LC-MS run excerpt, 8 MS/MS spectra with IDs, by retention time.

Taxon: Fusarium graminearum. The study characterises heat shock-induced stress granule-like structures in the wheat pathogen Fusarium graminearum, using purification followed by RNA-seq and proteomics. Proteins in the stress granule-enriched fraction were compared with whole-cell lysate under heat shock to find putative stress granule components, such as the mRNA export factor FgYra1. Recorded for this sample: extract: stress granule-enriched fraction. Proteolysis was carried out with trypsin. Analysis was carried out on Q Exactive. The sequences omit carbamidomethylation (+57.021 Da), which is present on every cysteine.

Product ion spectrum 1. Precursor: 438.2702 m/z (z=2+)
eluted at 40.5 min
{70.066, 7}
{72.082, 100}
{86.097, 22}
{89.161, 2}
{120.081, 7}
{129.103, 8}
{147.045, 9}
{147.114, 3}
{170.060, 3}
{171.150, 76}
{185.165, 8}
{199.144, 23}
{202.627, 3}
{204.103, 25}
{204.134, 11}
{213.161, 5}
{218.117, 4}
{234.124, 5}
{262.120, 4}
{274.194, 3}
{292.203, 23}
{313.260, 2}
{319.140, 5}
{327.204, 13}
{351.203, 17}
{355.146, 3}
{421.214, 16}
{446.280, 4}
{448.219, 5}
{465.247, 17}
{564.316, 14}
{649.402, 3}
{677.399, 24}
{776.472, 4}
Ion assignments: 147.114 is y1 +K, 204.134 is y2 +G, 351.203 is y3 +F, 465.247 is y4 +N, 564.316 is y5 +V, 677.399 is y6 +L, 776.472 is y7 +V, 199.144 is b2 +VV, 129.103 is y1-H2O, 448.219 is y4-NH3, 171.150 is a2, 185.165 is internal-VL-CO, 213.161 is internal-VL, 234.124 is internal-NF-CO, 262.120 is internal-NF, 319.140 is internal-NFG, 327.204 is internal-LVN, 72.082 is Imm-V, 86.097 is Imm-L/I, 120.081 is Imm-F
Best match: VVLVNFGK, firm

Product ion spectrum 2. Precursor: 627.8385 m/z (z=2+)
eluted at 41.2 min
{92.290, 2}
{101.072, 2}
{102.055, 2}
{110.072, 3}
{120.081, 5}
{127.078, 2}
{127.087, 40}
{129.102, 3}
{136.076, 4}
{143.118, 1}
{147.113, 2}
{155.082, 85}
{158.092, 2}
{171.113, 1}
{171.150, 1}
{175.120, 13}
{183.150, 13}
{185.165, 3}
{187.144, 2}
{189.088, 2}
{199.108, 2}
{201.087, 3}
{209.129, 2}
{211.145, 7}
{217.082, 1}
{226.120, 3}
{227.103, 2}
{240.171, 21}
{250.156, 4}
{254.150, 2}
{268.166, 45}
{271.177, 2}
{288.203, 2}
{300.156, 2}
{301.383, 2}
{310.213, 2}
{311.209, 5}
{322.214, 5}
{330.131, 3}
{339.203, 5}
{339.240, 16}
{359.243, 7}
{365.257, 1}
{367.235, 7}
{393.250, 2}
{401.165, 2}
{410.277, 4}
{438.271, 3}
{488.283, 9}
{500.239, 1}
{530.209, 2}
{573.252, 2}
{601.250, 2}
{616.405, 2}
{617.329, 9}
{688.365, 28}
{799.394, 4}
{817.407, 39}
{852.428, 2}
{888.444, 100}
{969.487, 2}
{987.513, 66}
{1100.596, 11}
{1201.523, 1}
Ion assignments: 175.120 is y1 +R, 288.203 is y2 +I, 359.243 is y3 +A, 488.283 is y4 +E, 617.329 is y5 +E, 688.365 is y6 +A, 817.407 is y7 +E, 888.444 is y8 +A, 987.513 is y9 +V, 1100.596 is y10 +I, 155.082 is b2 +GP, 268.166 is b3 +I, 367.235 is b4 +V, 438.271 is b5 +A, 158.092 is y1-NH3, 271.177 is y2-NH3, 799.394 is y7-H2O, 250.156 is b3-H2O, 127.087 is a2, 240.171 is a3, 339.240 is a4, 410.277 is a5, 143.118 is internal-VA-CO, 171.113 is internal-VA, 183.150 is internal-PI-CO, 201.087 is internal-AE, 211.145 is internal-PI, 300.156 is internal-VAE, 310.213 is internal-PIV, 330.131 is internal-EAE, 401.165 is internal-AEAE, 102.055 is Imm-E
Best match: GPIVAEAEEAIR, firm

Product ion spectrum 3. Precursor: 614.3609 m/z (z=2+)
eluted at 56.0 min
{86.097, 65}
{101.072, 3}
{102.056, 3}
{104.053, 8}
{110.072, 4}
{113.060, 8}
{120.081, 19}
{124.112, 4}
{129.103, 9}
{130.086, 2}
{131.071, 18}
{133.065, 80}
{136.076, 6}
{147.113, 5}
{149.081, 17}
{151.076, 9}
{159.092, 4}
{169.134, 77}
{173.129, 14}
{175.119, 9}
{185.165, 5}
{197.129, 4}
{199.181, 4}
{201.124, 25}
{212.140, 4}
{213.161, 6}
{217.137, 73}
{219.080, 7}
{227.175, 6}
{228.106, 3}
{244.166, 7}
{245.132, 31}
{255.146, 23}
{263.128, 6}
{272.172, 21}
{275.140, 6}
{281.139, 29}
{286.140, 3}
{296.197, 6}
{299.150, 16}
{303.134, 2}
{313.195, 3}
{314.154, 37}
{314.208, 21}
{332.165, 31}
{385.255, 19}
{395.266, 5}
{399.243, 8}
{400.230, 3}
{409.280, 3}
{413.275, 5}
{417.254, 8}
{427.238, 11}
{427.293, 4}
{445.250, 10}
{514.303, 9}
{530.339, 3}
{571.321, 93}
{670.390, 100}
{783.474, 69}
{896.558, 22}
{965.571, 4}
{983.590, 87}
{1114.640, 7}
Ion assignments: 175.119 is y1 +R, 272.172 is y2 +P, 385.255 is y3 +I, 514.303 is y4 +E, 571.321 is y5 +G, 670.390 is y6 +V, 783.474 is y7 +L, 896.558 is y8 +L, 983.590 is y9 +S, 1114.640 is y10 +M, 245.132 is b2 +LM, 332.165 is b3 +S, 445.250 is b4 +L, 255.146 is y2-NH3, 314.154 is b3-H2O, 427.238 is b4-H2O, 217.137 is a2, 417.254 is a4, 173.129 is internal-SL-CO, 185.165 is internal-LV-CO, 199.181 is internal-LL-CO, 201.124 is internal-SL, 213.161 is internal-LV, 219.080 is internal-MS, 227.175 is internal-LL, 286.140 is internal-VGE, 296.197 is internal-SLL-H2O, 314.208 is internal-SLL, 413.275 is internal-SLLV, 86.097 is Imm-L/I, 102.056 is Imm-E, 104.053 is Imm-M
Best match: LMSLLVGEIPR, firm

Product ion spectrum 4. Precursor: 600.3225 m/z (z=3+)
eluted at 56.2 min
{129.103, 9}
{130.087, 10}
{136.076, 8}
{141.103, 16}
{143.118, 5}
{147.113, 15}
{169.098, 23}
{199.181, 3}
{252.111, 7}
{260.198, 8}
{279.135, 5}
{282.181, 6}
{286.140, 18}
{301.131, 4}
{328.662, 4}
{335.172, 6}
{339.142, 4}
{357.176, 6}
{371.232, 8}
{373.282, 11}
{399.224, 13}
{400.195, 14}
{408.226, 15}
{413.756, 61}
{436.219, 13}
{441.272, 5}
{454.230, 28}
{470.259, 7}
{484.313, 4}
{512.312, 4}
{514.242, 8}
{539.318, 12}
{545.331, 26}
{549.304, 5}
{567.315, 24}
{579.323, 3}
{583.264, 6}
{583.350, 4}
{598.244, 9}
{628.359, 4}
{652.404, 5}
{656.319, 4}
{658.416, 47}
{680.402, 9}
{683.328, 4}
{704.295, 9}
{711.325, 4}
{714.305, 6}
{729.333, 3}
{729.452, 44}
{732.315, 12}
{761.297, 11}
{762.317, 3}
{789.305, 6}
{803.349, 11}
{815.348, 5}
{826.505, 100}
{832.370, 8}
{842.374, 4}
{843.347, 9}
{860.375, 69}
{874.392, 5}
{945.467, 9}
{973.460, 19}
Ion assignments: 147.113 is y1 +K, 260.198 is y2 +I, 373.282 is y3 +L, 545.331 is y5 +GD, 658.416 is y6 +L, 729.452 is y7 +A, 826.505 is y8 +P, 413.756 is y8^2+, 400.195 is b3 +VYH, 514.242 is b4 +N, 732.315 is b6 +SM, 803.349 is b7 +A, 860.375 is b8 +G, 973.460 is b9 +L, 129.103 is y1-H2O, 130.087 is y1-NH3, 583.264 is b5-H2O, 714.305 is b6-H2O, 843.347 is b8-NH3, 945.467 is a9, 141.103 is internal-PA-CO, 169.098 is internal-PA, 252.111 is internal-HN, 282.181 is internal-LPA, 286.140 is internal-LGD, 301.131 is internal-YH, 339.142 is internal-HNS, 357.176 is internal-ALGD, 399.224 is internal-LGDL, 454.230 is internal-PALGD, 567.315 is internal-PALGDL, 136.076 is Imm-Y
Best match: VYHNSMAGLPALGDLIK, firm

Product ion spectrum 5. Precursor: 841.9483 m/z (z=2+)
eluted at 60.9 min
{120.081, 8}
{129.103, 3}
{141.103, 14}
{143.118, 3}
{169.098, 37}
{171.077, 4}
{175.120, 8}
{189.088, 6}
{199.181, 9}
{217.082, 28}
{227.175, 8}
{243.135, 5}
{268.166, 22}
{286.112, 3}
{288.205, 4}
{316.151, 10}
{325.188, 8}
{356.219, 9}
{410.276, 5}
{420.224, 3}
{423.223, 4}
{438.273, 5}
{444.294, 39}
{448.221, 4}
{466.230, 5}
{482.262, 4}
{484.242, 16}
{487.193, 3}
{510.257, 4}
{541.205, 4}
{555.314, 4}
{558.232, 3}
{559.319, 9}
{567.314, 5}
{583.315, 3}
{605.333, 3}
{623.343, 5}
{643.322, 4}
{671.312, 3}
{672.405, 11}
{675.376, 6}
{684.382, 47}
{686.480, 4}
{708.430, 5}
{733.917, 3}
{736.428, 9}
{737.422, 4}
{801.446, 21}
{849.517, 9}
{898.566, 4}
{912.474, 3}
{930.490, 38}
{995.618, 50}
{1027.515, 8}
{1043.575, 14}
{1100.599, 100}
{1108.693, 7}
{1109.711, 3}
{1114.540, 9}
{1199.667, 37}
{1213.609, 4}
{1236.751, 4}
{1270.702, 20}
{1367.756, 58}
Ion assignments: 175.120 is y1 +R, 288.205 is y2 +L, 444.294 is y4 +GV, 559.319 is y5 +D, 672.405 is y6 +L, 801.446 is y7 +E, 930.490 is y8 +E, 1043.575 is y9 +L, 1100.599 is y10 +G, 1199.667 is y11 +V, 1270.702 is y12 +A, 1367.756 is y13 +P, 684.382 is y13^2+, 733.917 is y14^2+ +V, 217.082 is b2 +TD, 316.151 is b3 +V, 484.242 is b5 +PA, 583.315 is b6 +V, 912.474 is y8-H2O, 675.376 is y13-H2O^2+, 466.230 is b5-H2O, 189.088 is a2, 555.314 is a6, 141.103 is internal-PA-CO, 169.098 is internal-PA, 243.135 is internal-LE, 268.166 is internal-VPA, 325.188 is internal-PAVG, 438.273 is internal-PAVGL, 567.314 is internal-PAVGLE
Best match: TDVPAVGLEELDGVLR, firm
Probable co-eluting peptide: FANNGALPPDLSLIIK (2+), giving 686.480 is y6, 898.566 is y8, 995.618 is y9, 1108.693 is y10, 1236.751 is y12

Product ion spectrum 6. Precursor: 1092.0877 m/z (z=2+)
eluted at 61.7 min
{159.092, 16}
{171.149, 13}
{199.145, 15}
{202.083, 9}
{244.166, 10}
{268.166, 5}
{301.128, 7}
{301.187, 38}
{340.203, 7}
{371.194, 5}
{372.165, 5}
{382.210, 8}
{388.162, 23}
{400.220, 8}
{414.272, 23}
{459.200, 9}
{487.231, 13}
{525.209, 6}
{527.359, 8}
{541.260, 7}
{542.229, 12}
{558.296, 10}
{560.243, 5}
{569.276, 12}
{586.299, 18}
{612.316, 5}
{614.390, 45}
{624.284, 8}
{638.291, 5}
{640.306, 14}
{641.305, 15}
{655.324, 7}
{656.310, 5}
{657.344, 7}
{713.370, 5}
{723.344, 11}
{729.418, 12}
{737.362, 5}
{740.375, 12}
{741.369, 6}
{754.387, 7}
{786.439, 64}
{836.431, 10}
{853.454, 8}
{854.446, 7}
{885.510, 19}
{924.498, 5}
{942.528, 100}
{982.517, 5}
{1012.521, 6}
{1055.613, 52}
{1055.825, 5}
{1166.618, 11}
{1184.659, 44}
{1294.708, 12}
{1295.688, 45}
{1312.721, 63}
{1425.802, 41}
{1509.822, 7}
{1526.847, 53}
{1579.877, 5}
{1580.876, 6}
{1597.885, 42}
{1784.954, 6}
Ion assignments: 244.166 is y2 +PK, 301.187 is y3 +G, 414.272 is y4 +L, 527.359 is y5 +L, 614.390 is y6 +S, 729.418 is y7 +D, 786.439 is y8 +G, 885.510 is y9 +V, 942.528 is y10 +G, 1055.613 is y11 +L, 1184.659 is y12 +E, 1312.721 is y13 +Q, 1425.802 is y14 +I, 1526.847 is y15 +T, 1597.885 is y16 +A, 199.145 is b2 +VV, 400.220 is b4 +SN, 586.299 is b5 +W, 657.344 is b6 +A, 1294.708 is y13-H2O, 1295.688 is y13-NH3, 1509.822 is y15-NH3, 1579.877 is y16-H2O, 268.166 is b3-H2O, 382.210 is b4-H2O, 569.276 is b5-NH3, 640.306 is b6-NH3, 740.375 is b7-H2O, 853.454 is b8-H2O, 854.446 is b8-NH3, 171.149 is a2, 202.083 is internal-SN, 371.194 is internal-IQE, 388.162 is internal-SNW, 459.200 is internal-SNWA, 487.231 is internal-VSNW, 159.092 is Imm-W, 1580.876 is y16-H2O isotope
Best match: VVSNWATIQELGVGDSLLGPK, firm

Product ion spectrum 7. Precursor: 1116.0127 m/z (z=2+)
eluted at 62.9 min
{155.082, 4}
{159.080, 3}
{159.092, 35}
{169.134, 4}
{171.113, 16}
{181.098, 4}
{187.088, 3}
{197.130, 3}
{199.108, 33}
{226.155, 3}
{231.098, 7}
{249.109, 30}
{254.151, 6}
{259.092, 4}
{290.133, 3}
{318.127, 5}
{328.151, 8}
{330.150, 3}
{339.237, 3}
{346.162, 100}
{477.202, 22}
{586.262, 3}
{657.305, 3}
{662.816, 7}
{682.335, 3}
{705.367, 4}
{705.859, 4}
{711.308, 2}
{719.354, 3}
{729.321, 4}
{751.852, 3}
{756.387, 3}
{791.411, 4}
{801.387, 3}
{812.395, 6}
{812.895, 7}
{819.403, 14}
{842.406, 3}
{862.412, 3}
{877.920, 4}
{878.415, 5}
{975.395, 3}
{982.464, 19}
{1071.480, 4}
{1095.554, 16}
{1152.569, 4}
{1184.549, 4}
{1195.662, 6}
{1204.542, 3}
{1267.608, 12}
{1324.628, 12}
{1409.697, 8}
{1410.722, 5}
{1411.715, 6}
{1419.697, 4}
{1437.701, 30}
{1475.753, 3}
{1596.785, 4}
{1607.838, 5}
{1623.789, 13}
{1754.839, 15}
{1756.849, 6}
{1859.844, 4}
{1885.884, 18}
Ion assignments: 249.109 is y2 +TE, 346.162 is y3 +P, 477.202 is y4 +M, 155.082 is b2 +GP, 254.151 is b3 +V, 682.335 is b7, 819.403 is b8 +H, 982.464 is b9 +Y, 1095.554 is b10 +L, 1152.569 is b11 +G, 1267.608 is b12 +D, 1324.628 is b13 +G, 662.816 is b13^2+, 1437.701 is b14 +L, 719.354 is b14^2+, 1623.789 is b15 +W, 812.395 is b15^2+, 1754.839 is b16 +M, 877.920 is b16^2+, 1885.884 is b17 +M, 231.098 is y2-H2O, 328.151 is y3-H2O, 801.387 is b8-H2O, 1419.697 is b14-H2O, 226.155 is a3, 791.411 is a8, 169.134 is internal-PV-CO, 171.113 is internal-LG, 181.098 is internal-PT-H2O, 197.130 is internal-PV, 199.108 is internal-PT, 290.133 is internal-WM-CO, 318.127 is internal-WM, 330.150 is internal-MPT, 159.092 is Imm-W, 812.895 is b15^2+ isotope, 878.415 is b16^2+ isotope
Best match: GPVIEDAHYLGDGLWMMPTE, firm

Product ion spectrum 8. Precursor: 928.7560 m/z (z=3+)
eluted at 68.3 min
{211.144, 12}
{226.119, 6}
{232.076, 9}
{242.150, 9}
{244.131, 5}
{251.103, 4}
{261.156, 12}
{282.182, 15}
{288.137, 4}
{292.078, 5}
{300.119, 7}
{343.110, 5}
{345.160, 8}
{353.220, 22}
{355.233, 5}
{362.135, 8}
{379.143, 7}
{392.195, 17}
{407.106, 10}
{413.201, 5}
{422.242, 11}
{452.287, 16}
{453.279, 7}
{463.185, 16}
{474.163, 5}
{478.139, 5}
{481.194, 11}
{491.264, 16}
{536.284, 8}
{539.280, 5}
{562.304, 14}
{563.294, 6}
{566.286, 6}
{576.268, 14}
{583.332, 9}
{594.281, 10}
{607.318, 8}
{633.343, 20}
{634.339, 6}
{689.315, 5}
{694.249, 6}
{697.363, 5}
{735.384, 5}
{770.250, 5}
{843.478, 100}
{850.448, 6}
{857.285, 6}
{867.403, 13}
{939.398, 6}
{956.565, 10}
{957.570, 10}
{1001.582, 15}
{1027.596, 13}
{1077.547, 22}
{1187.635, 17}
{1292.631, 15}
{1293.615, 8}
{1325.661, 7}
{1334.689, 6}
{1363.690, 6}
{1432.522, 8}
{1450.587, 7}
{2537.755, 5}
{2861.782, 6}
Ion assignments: 261.156 is y2 +NK, 392.195 is y3 +M, 491.264 is y4 +V, 562.304 is y5 +A, 633.343 is y6 +A, 843.478 is y8 +PL, 422.242 is y8^2+, 956.565 is y9 +L, 1027.596 is y10 +A, 1187.635 is y11 +C, 1334.689 is y12 +F, 251.103 is b2 +YS, 481.194 is b4 +ET, 594.281 is b5 +I, 244.131 is y2-NH3, 362.135 is b3-H2O, 463.185 is b4-H2O, 576.268 is b5-H2O, 939.398 is b8-H2O, 1432.522 is b12-H2O, 566.286 is a5, 211.144 is internal-LP, 232.076 is internal-AC, 242.150 is internal-AAV, 282.182 is internal-ALP, 292.078 is internal-CM, 345.160 is internal-CAL, 353.220 is internal-PLAA, 355.233 is internal-LAAV, 379.143 is internal-FCA, 407.106 is internal-CMD, 452.287 is internal-PLAAV, 583.332 is internal-PLAAVM, 957.570 is y9 isotope
Best match: YSETIYEACMDSFCALPLAAVMNK, good